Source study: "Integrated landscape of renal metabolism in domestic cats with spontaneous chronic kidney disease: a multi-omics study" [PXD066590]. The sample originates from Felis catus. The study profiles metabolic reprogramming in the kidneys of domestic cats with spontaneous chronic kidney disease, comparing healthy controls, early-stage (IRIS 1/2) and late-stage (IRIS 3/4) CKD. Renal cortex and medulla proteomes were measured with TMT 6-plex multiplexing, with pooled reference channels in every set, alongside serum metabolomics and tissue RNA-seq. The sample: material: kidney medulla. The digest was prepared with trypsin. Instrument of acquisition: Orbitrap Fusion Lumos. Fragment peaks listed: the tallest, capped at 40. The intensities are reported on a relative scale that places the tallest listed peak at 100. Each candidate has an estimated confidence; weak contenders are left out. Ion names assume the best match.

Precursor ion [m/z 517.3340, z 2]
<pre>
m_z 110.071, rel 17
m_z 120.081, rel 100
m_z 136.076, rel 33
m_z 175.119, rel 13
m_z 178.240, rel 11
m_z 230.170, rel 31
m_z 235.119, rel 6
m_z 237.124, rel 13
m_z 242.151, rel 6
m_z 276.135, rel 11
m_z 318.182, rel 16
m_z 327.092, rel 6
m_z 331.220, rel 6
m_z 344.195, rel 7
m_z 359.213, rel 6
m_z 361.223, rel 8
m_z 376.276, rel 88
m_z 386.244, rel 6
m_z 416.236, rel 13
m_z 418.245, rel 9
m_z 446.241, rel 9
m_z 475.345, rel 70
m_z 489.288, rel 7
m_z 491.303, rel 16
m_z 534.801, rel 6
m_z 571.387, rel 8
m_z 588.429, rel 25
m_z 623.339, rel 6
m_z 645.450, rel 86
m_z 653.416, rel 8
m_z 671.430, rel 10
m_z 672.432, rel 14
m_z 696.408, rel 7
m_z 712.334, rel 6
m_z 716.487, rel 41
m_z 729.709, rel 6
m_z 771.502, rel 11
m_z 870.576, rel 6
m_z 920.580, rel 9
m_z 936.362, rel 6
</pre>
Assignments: y1+ 376.276, y2+ 475.345, y3+ 588.429, y4+ 645.450, y5+ 716.487, y7+ 920.580, b3+ 318.182, b5+ 446.241, a5+ 418.245, int(AGL) 242.151, int(GFA) 276.135, F immonium 120.081, tag ion 230.170
Putative IDs:
#1 LGFAGLVK[TMT6plex] (very strong, 99%)
Molecular formula: C47[13C]4H85N10[15N]O11 | Calculated monoisotopic mass: 1032.6535 Da | Error: -0.0 ppm | Cleavages seen: 6 of 7 | Order not shown by the fragments: G2-F3